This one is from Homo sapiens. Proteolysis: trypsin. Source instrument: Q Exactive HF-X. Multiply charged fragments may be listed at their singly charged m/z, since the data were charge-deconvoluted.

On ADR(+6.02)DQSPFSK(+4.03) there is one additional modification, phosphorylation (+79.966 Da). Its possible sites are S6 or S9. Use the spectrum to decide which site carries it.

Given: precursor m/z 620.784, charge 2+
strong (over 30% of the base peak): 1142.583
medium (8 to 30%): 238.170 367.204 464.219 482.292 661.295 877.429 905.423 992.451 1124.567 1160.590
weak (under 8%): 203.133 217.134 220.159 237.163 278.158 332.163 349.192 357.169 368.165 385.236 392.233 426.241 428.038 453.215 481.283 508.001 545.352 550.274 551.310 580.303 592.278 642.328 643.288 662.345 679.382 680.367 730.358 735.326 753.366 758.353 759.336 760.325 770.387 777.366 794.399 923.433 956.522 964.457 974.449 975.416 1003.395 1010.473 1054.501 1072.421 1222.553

The location is S6: ADR(+6.02)DQS(+79.97)PFSK(+4.03). Compatible with y2 at 238.170, y3 at 385.236 and y4 at 482.292: S6. Not compatible: S9.

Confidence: 99%
Ion assignments:
- 464.22: b4
- 661.30: b6-H3PO4
- 482.29: y4
- 238.17: y2
- 905.42: b8-H3PO4
- 992.45: b9-H3PO4
- 956.52: y8-H3PO4
- 592.28: b5
- 758.35: b7-H3PO4
- 220.16: y2-H2O
- 349.19: b3
- 1072.42: b9-H2O
- 760.33: y6-NH3
- 1054.50: y8
- 794.40: y7-H3PO4
- 759.34: y6-H2O
- 385.24: y3
- 332.16: b3-NH3
- 278.16: int. DR(+6.02)
- 551.31: y5-H3PO4
- 453.22: b8-H3PO4 2+
- 1003.40: b8